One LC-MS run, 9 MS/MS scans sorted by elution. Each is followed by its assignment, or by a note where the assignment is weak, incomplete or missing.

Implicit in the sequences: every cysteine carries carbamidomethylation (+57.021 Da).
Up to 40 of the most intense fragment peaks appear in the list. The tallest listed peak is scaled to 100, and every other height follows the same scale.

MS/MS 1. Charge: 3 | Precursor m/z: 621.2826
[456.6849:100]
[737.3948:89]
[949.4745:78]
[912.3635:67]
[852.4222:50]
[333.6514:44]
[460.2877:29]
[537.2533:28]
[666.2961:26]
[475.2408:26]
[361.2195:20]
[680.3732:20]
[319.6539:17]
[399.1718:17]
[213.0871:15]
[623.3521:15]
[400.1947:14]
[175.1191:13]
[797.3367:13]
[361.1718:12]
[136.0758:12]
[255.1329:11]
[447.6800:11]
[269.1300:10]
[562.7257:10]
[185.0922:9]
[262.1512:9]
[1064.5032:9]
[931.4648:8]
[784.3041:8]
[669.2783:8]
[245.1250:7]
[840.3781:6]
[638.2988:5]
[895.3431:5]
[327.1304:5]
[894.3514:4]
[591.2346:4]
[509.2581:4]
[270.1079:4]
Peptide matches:
1. GADRHEMDPDGGYVVSR with an M+1 precursor	confident
Marked peaks:
[456.6849:100] [b8 2+]
[737.3948:89] [y7]
[949.4745:78] [y9]
[912.3635:67] [b8]
[852.4222:50] [y8]
[333.6514:44] [b6 2+]
[460.2877:29] [y4]
[537.2533:28] [b5]
[666.2961:26] [b6]
[475.2408:26] [y9 2+]
[361.2195:20] [y3]
[680.3732:20] [y6]
[319.6539:17] [?]
[399.1718:17] [b7 2+]
[213.0871:15] [internal DP]
[623.3521:15] [y5]
[400.1947:14] [b4]
[175.1191:13] [y1]
[797.3367:13] [b7]
[361.1718:12] [?]
[136.0758:12] [imm(Y)]
[255.1329:11] [?]
[447.6800:11] [b8-H2O 2+]
[269.1300:10] [b5 2+]
[562.7257:10] [b10 2+]
[185.0922:9] [internal DP-CO]
[262.1512:9] [y2]
[1064.5032:9] [y10]
[931.4648:8] [y9-H2O]
[784.3041:8] [?]
[669.2783:8] [?]
[245.1250:7] [y2-NH3]
[840.3781:6] [?]
[638.2988:5] [a6]
[895.3431:5] [b8-NH3]
[327.1304:5] [internal PDGG]
[894.3514:4] [b8-H2O]
[591.2346:4] [b11 2+]
[509.2581:4] [a5]
[270.1079:4] [internal PDG]

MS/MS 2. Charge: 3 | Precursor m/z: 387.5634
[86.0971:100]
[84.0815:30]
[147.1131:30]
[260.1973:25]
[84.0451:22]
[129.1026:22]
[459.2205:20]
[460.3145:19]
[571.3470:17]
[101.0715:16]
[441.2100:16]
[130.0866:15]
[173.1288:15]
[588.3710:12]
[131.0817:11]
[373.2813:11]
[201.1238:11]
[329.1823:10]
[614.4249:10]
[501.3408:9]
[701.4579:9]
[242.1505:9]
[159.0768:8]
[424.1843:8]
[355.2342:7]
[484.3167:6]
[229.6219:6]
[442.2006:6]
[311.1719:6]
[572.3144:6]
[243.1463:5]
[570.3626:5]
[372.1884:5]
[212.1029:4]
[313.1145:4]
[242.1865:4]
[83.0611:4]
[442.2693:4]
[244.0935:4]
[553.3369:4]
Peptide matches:
1. KNESIQSLLK with an M+1 precursor	confident
Marked peaks:
[86.0971:100] [imm(L/I)]
[84.0815:30] [imm(K-NH3)]
[147.1131:30] [y1]
[260.1973:25] [y2]
[84.0451:22] [imm(E-H2O)]
[129.1026:22] [y1-H2O]
[459.2205:20] [b4]
[460.3145:19] [y4]
[571.3470:17] [y5-NH3]
[101.0715:16] [imm(Q)]
[441.2100:16] [b4-H2O]
[130.0866:15] [y1-NH3]
[173.1288:15] [internal SI-CO]
[588.3710:12] [y5]
[131.0817:11] [?]
[373.2813:11] [y3]
[201.1238:11] [internal SI]
[329.1823:10] [internal SIQ]
[614.4249:10] [?]
[501.3408:9] [?]
[701.4579:9] [y6]
[242.1505:9] [internal IQ]
[159.0768:8] [?]
[424.1843:8] [?]
[355.2342:7] [?]
[484.3167:6] [?]
[229.6219:6] [?]
[442.2006:6] [?]
[311.1719:6] [internal SIQ-H2O]
[572.3144:6] [?]
[243.1463:5] [b2]
[570.3626:5] [y5-H2O]
[372.1884:5] [b3]
[212.1029:4] [?]
[313.1145:4] [?]
[242.1865:4] [y2-H2O]
[83.0611:4] [?]
[442.2693:4] [internal IQSL]
[244.0935:4] [internal NE]
[553.3369:4] [?]

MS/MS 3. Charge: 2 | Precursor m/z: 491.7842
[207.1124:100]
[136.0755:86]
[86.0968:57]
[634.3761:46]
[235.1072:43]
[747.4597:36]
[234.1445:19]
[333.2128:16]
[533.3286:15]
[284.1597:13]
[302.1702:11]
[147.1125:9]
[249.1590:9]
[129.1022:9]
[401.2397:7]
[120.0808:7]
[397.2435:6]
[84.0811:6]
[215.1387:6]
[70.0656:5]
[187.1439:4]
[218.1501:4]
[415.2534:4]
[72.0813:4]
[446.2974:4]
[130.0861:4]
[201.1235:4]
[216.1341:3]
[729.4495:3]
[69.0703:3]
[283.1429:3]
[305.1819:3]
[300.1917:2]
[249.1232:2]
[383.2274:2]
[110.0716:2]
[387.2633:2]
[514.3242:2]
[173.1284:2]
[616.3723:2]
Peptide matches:
1. AYITSIVSK with an M+1 precursor	confident
Marked peaks:
[207.1124:100] [a2]
[136.0755:86] [imm(Y)]
[86.0968:57] [imm(L/I)]
[634.3761:46] [y6]
[235.1072:43] [b2]
[747.4597:36] [y7]
[234.1445:19] [y2]
[333.2128:16] [y3]
[533.3286:15] [y5]
[284.1597:13] [internal ITS-H2O]
[302.1702:11] [internal ITS]
[147.1125:9] [y1]
[249.1590:9] [?]
[129.1022:9] [y1-H2O]
[401.2397:7] [internal TSIV]
[120.0808:7] [?]
[397.2435:6] [?]
[84.0811:6] [imm(K-NH3)]
[215.1387:6] [y4-NH3 2+]
[70.0656:5] [?]
[187.1439:4] [?]
[218.1501:4] [?]
[415.2534:4] [internal ITSI]
[72.0813:4] [imm(V)]
[446.2974:4] [y4]
[130.0861:4] [y1-NH3]
[201.1235:4] [internal SI]
[216.1341:3] [y2-H2O]
[729.4495:3] [y7-H2O]
[69.0703:3] [?]
[283.1429:3] [?]
[305.1819:3] [?]
[300.1917:2] [internal SIV]
[249.1232:2] [?]
[383.2274:2] [?]
[110.0716:2] [?]
[387.2633:2] [?]
[514.3242:2] [?]
[173.1284:2] [internal SI-CO]
[616.3723:2] [?]

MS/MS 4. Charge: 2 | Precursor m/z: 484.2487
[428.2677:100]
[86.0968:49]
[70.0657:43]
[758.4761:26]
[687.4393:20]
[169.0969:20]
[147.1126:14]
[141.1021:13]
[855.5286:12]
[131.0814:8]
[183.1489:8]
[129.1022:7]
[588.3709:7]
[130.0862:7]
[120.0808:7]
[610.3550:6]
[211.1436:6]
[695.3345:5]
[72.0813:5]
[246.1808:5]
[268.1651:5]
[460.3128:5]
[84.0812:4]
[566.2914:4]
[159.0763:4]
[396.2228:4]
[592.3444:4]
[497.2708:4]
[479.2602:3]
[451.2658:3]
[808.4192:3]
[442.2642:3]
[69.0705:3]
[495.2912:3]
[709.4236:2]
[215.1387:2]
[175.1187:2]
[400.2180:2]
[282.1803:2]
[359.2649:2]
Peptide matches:
1. SALEDYIR with an M+1 precursor	probable
Marked peaks:
[428.2677:100] [?]
[86.0968:49] [imm(L/I)]
[70.0657:43] [?]
[758.4761:26] [?]
[687.4393:20] [?]
[169.0969:20] [?]
[147.1126:14] [?]
[141.1021:13] [?]
[855.5286:12] [?]
[131.0814:8] [a2]
[183.1489:8] [?]
[129.1022:7] [?]
[588.3709:7] [?]
[130.0862:7] [?]
[120.0808:7] [?]
[610.3550:6] [?]
[211.1436:6] [?]
[695.3345:5] [y5]
[72.0813:5] [?]
[246.1808:5] [?]
[268.1651:5] [?]
[460.3128:5] [?]
[84.0812:4] [?]
[566.2914:4] [y4]
[159.0763:4] [b2]
[396.2228:4] [?]
[592.3444:4] [?]
[497.2708:4] [?]
[479.2602:3] [?]
[451.2658:3] [y3]
[808.4192:3] [y6]
[442.2642:3] [?]
[69.0705:3] [?]
[495.2912:3] [?]
[709.4236:2] [?]
[215.1387:2] [?]
[175.1187:2] [y1]
[400.2180:2] [?]
[282.1803:2] [?]
[359.2649:2] [?]

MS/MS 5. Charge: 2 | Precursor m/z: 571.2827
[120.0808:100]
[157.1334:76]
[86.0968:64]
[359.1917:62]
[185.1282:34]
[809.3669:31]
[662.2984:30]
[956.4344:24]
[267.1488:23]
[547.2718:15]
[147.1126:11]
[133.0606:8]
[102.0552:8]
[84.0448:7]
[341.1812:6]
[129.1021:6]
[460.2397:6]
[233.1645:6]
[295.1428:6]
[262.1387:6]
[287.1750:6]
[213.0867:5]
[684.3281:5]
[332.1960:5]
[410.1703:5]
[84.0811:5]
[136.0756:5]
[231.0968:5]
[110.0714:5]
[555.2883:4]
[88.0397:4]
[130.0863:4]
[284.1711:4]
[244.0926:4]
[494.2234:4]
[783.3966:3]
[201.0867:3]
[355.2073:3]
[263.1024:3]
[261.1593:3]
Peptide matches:
1. ALFFDSTPDK with an M+1 precursor	confident
Marked peaks:
[120.0808:100] [imm(F)]
[157.1334:76] [a2]
[86.0968:64] [imm(L/I)]
[359.1917:62] [y3]
[185.1282:34] [b2]
[809.3669:31] [y7]
[662.2984:30] [y6]
[956.4344:24] [y8]
[267.1488:23] [internal FF-CO]
[547.2718:15] [y5]
[147.1126:11] [y1]
[133.0606:8] [?]
[102.0552:8] [?]
[84.0448:7] [?]
[341.1812:6] [y3-H2O]
[129.1021:6] [y1-H2O]
[460.2397:6] [y4]
[233.1645:6] [internal LF-CO]
[295.1428:6] [internal FF]
[262.1387:6] [y2]
[287.1750:6] [?]
[213.0867:5] [internal PD]
[684.3281:5] [?]
[332.1960:5] [b3]
[410.1703:5] [internal FFD]
[84.0811:5] [imm(K-NH3)]
[136.0756:5] [?]
[231.0968:5] [?]
[110.0714:5] [?]
[555.2883:4] [?]
[88.0397:4] [imm(D)]
[130.0863:4] [y1-NH3]
[284.1711:4] [?]
[244.0926:4] [?]
[494.2234:4] [?]
[783.3966:3] [?]
[201.0867:3] [?]
[355.2073:3] [?]
[263.1024:3] [internal FD]
[261.1593:3] [internal LF]

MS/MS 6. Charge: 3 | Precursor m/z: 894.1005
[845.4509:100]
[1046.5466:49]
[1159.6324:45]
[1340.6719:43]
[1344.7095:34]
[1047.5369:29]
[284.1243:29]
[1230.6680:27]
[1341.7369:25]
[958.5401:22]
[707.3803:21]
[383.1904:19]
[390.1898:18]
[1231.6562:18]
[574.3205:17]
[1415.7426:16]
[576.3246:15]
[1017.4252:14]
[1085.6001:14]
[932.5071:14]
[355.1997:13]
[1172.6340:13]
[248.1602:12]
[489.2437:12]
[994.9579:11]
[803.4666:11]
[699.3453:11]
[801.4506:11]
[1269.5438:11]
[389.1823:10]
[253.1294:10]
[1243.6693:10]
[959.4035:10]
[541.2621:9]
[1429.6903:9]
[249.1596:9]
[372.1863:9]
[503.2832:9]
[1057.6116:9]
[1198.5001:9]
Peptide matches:
1. PESGFNQTSSYAAPADVIPTSHYLK	probable
Marked peaks:
[845.4509:100] [y7]
[1046.5466:49] [?]
[1159.6324:45] [?]
[1340.6719:43] [?]
[1344.7095:34] [?]
[1047.5369:29] [?]
[284.1243:29] [internal PAD]
[1230.6680:27] [?]
[1341.7369:25] [?]
[958.5401:22] [y8]
[707.3803:21] [?]
[383.1904:19] [internal PADV]
[390.1898:18] [?]
[1231.6562:18] [?]
[574.3205:17] [?]
[1415.7426:16] [?]
[576.3246:15] [?]
[1017.4252:14] [b10-H2O]
[1085.6001:14] [?]
[932.5071:14] [?]
[355.1997:13] [?]
[1172.6340:13] [y10]
[248.1602:12] [?]
[489.2437:12] [?]
[994.9579:11] [?]
[803.4666:11] [?]
[699.3453:11] [internal PTSHYL]
[801.4506:11] [?]
[1269.5438:11] [b12]
[389.1823:10] [?]
[253.1294:10] [?]
[1243.6693:10] [y11]
[959.4035:10] [?]
[541.2621:9] [?]
[1429.6903:9] [?]
[249.1596:9] [?]
[372.1863:9] [?]
[503.2832:9] [?]
[1057.6116:9] [y9]
[1198.5001:9] [b11]

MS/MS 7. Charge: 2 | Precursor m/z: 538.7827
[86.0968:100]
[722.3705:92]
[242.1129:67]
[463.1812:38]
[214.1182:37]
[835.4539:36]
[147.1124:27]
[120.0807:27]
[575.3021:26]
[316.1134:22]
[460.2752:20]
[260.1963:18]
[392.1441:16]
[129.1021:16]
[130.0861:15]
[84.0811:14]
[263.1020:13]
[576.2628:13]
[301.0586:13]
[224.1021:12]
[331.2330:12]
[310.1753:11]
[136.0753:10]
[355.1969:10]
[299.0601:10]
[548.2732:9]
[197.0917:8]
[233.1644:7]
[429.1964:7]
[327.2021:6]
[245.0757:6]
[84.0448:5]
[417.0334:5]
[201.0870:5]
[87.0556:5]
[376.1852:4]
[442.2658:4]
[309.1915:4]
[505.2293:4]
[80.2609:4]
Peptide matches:
1. (fo)-NVIFDEAIK	probable
Marked peaks:
[86.0968:100] [imm(L/I)]
[722.3705:92] [y6]
[242.1129:67] [b2]
[463.1812:38] [internal FDEA]
[214.1182:37] [a2]
[835.4539:36] [y7]
[147.1124:27] [y1]
[120.0807:27] [imm(F)]
[575.3021:26] [y5]
[316.1134:22] [internal DEA]
[460.2752:20] [y4]
[260.1963:18] [y2]
[392.1441:16] [internal FDE]
[129.1021:16] [y1-H2O]
[130.0861:15] [y1-NH3]
[84.0811:14] [imm(K-NH3)]
[263.1020:13] [internal FD]
[576.2628:13] [?]
[301.0586:13] [?]
[224.1021:12] [b2-H2O]
[331.2330:12] [y3]
[310.1753:11] [?]
[136.0753:10] [?]
[355.1969:10] [b3]
[299.0601:10] [?]
[548.2732:9] [?]
[197.0917:8] [?]
[233.1644:7] [?]
[429.1964:7] [internal DEAI]
[327.2021:6] [a3]
[245.0757:6] [internal DE]
[84.0448:5] [imm(E-H2O)]
[417.0334:5] [?]
[201.0870:5] [internal EA]
[87.0556:5] [imm(N)]
[376.1852:4] [internal IFD]
[442.2658:4] [y4-H2O]
[309.1915:4] [?]
[505.2293:4] [internal IFDE]
[80.2609:4] [?]

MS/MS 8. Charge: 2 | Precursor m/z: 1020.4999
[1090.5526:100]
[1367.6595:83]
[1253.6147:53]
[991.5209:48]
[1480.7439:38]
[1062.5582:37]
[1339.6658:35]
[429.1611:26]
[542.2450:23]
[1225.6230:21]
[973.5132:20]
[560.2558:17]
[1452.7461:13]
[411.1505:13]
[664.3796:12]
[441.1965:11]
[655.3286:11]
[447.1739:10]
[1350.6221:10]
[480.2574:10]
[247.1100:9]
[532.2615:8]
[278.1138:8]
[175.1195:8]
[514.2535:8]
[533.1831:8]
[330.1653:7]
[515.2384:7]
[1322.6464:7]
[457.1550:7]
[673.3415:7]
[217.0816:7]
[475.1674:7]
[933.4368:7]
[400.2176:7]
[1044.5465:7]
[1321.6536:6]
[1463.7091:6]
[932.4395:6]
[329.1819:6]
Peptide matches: unknown

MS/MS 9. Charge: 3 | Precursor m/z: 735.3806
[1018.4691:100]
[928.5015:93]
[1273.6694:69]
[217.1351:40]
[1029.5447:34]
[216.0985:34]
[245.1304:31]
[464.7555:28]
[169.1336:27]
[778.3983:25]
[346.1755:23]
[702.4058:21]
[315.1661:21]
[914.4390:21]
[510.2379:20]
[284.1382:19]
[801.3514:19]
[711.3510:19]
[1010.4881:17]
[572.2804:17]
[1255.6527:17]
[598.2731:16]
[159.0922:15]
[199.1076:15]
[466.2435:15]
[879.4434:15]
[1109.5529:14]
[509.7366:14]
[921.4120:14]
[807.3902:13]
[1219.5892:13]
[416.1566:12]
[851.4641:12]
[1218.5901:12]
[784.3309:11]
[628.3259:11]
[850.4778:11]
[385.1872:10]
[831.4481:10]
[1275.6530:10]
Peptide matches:
1. LMAGITPWLSLPDDNTLESK with an M+3 precursor	possible
Marked peaks:
[1018.4691:100] [y9]
[928.5015:93] [?]
[1273.6694:69] [?]
[217.1351:40] [a2]
[1029.5447:34] [?]
[216.0985:34] [?]
[245.1304:31] [b2]
[464.7555:28] [?]
[169.1336:27] [?]
[778.3983:25] [?]
[346.1755:23] [?]
[702.4058:21] [?]
[315.1661:21] [?]
[914.4390:21] [?]
[510.2379:20] [y9 2+ isotope]
[284.1382:19] [?]
[801.3514:19] [?]
[711.3510:19] [?]
[1010.4881:17] [?]
[572.2804:17] [?]
[1255.6527:17] [?]
[598.2731:16] [?]
[159.0922:15] [imm(W)]
[199.1076:15] [?]
[466.2435:15] [?]
[879.4434:15] [?]
[1109.5529:14] [?]
[509.7366:14] [y9 2+]
[921.4120:14] [y8]
[807.3902:13] [?]
[1219.5892:13] [y11 isotope]
[416.1566:12] [?]
[851.4641:12] [?]
[1218.5901:12] [y11]
[784.3309:11] [?]
[628.3259:11] [?]
[850.4778:11] [?]
[385.1872:10] [internal TPW]
[831.4481:10] [?]
[1275.6530:10] [?]

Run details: The sample comes from Segatella baroniae B14. Recorded for this sample: strain: B14; material: cells; medium: M2-B. Digestion enzyme: trypsin. Precursors were fragmented using HCD; instrument: Q Exactive HF.